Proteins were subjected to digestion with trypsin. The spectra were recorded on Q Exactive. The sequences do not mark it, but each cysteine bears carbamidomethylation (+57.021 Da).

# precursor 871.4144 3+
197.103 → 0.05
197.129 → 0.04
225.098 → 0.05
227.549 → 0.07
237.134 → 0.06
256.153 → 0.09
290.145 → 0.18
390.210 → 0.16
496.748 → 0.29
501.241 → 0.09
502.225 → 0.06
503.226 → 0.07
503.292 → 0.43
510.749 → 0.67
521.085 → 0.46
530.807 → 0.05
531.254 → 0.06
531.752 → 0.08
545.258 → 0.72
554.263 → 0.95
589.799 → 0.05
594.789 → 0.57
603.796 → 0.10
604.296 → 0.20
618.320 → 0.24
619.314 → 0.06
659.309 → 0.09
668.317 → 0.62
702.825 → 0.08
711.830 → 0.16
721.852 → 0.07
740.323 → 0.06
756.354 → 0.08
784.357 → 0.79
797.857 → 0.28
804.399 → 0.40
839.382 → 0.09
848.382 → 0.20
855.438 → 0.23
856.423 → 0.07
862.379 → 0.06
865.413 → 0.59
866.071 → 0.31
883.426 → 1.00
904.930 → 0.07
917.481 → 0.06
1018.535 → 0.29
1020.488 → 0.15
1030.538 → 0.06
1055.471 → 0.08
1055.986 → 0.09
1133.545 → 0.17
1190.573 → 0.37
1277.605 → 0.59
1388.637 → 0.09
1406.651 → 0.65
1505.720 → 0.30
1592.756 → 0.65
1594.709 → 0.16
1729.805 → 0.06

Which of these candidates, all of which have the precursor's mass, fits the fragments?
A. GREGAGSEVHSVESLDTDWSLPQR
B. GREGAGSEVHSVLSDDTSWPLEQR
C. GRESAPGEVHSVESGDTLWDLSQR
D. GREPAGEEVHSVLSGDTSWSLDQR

Chosen: C (GRESAPGEVHSVESGDTLWDLSQR). Matched ions (b and y): 0 for A, 0 for B, 28 for C and 7 for D.

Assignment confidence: 99%
Explained peaks: 197.103 -> b2-NH3 | 225.098 -> HS internal | 237.134 -> VH internal | 390.210 -> y3 | 501.241 -> b5 | 503.292 -> y4 | 510.749 -> b10^2 | 545.258 -> b11-H2O^2 | 554.263 -> b11^2 | 594.789 -> b12-H2O^2 | 603.796 -> b12^2 | 618.320 -> y5 | 659.309 -> b13-H2O^2 | 668.317 -> b13^2 | 702.825 -> b14-H2O^2 | 711.830 -> b14^2 | 784.357 -> b8 | 797.857 -> b16^2 | 804.399 -> y6 | 839.382 -> b17-H2O^2 | 848.382 -> b17^2 | 865.413 -> y15^2 | 883.426 -> b9 | 904.930 -> b18^2 | 917.481 -> y7 | 1018.535 -> y8 | 1020.488 -> b10 | 1055.471 -> b20^2 | 1133.545 -> y9 | 1190.573 -> y10 | 1277.605 -> y11 | 1388.637 -> y12-H2O | 1406.651 -> y12 | 1505.720 -> y13 | 1592.756 -> y14 | 1594.709 -> b16 | 1729.805 -> y15